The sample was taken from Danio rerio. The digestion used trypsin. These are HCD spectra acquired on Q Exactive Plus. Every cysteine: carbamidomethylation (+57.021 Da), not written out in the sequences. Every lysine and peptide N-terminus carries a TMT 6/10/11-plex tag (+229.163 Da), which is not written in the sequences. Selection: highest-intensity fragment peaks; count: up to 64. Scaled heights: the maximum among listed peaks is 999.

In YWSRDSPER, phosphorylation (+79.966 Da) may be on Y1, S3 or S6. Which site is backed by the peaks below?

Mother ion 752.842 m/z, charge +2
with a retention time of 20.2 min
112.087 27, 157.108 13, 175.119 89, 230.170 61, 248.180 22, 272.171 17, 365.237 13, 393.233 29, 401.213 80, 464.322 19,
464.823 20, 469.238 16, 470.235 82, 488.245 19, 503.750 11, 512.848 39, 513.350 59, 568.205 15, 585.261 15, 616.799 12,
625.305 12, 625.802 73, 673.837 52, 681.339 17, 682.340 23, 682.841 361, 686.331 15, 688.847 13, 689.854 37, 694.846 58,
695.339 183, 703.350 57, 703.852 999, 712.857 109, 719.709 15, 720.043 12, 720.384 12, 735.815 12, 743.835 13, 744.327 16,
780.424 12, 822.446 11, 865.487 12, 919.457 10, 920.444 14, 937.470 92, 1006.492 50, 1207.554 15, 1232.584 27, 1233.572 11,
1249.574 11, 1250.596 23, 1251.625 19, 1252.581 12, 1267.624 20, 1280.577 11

Modification site S6, peptide YWSRDS(ph)PER. Ion evidence (b5++ at 469.238, y4 at 568.205 and b5 at 937.470) fits S6, not S3. ion(s): b1 at 393.233, b5++ at 469.238 and b5 at 937.470 | fits: S6 | does not fit: Y1.

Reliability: high
Annotation: immonium R-NH3 (112.087), y1-H2O (157.108), y1 (175.119), cleaved tag (230.170), a1 (365.237), b1 (393.233), y3 (401.213), b5++ (469.238), y4-H3PO4 (470.235), b6-H3PO4++ (503.750), y4 (568.205), y5-H3PO4 (585.261), b8-H3PO4++ (616.799), precursor-H3PO4++ (703.852), precursor-H2O++ (743.835), precursor-NH3++ (744.327), b4 (822.446), b5-H2O (919.457), b5-NH3 (920.444), b5 (937.470), b6-H3PO4 (1006.492), b8-H3PO4 (1232.584)